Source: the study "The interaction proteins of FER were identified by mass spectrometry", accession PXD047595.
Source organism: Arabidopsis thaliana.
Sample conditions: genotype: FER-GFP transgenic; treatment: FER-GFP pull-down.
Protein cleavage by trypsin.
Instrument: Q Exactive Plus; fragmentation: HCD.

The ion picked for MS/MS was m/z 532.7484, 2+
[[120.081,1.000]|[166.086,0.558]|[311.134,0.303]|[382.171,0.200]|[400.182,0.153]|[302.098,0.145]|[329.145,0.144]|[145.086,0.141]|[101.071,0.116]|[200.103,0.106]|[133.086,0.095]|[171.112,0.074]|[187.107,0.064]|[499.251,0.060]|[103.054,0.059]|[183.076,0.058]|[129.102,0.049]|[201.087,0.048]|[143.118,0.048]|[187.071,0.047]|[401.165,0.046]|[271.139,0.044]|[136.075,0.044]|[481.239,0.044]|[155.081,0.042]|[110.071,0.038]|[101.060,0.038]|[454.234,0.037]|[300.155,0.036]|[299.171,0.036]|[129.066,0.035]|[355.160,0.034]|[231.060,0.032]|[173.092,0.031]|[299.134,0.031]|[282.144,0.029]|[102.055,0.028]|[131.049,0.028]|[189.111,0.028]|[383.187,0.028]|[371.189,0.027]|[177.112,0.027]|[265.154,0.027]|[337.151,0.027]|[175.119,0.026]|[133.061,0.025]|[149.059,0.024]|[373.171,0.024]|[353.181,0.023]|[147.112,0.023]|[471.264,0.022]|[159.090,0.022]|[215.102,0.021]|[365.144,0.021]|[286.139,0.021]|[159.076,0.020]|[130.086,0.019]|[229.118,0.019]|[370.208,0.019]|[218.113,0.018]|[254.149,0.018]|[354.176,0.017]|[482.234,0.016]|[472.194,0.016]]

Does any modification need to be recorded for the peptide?
No, nothing to report.

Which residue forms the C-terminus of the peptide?
That is phenylalanine (F).

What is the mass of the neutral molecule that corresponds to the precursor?
1063.482 Da, from (m/z − 1.00728) × 2.

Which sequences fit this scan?
EAQAVADDVF (confident)

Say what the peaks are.
101.071 -> imm Q, 102.055 -> a(1), 120.081 -> imm F, 143.118 -> internal AV-CO, 159.076 -> internal AD-CO, 166.086 -> y(1), 171.112 -> internal AV, 173.092 -> a(2), 183.076 -> b(2)-H2O, 187.071 -> internal AD, 187.107 -> internal DV-CO, 200.103 -> internal AQ, 201.087 -> b(2), 215.102 -> internal DV, 231.060 -> internal DD, 265.154 -> y(2), 271.139 -> internal AQA, 286.139 -> internal VAD, 299.171 -> internal QAV, 302.098 -> internal ADD, 311.134 -> b(3)-H2O, 329.145 -> b(3), 370.208 -> internal AQAV, 382.171 -> b(4)-H2O, 400.182 -> b(4), 401.165 -> internal VADD, 481.239 -> b(5)-H2O, 499.251 -> b(5)

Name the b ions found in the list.
b2, b3, b4 and b5.

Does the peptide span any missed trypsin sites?
There are none.

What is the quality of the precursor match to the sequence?
The theoretical value, m/z 532.7484, yields a relative error of 0.0 ppm.

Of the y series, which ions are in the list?
y1 and y2.